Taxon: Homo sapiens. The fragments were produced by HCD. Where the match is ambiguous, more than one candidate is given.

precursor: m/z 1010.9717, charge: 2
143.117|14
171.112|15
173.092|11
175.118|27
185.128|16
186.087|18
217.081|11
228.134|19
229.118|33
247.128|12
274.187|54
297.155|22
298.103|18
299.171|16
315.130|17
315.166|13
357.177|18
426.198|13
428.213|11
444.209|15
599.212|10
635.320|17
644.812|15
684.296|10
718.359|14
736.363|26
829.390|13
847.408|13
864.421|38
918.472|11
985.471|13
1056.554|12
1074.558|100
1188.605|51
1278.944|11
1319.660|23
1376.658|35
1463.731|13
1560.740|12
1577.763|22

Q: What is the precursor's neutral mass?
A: 2019.929 Da, which is the difference m/z − 1.00728 multiplied by 2.

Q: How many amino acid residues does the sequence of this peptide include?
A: Residue count: 18.

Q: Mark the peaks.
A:
mz,ion
175.118,y1
274.187,y2
635.320,y5
736.363,y6
864.421,y7
1074.558,y9
1188.605,y10
1376.658,y12
228.134,b2
315.166,b3
444.209,b4
718.359,y6-H2O
1056.554,y9-H2O
297.155,b3-H2O
426.198,b4-H2O
684.296,b7-H2O
217.081,internal SE
229.118,internal EV

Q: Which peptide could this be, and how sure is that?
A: (+43.01)-ALSENSGMNPIQTMTEVR - 99%

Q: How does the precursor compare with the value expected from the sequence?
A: m/z (calc) = 1010.9750; error = -3.2 ppm.

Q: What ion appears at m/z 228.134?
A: You are looking at b2 at m/z 228.134, which corresponds to the first 2 residues (AL), charge 1+.

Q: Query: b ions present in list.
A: b2, b3 and b4.

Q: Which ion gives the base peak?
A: Peak m/z 1074.558 -> y9: the last 9 residues (PIQTMTEVR), charge 1+.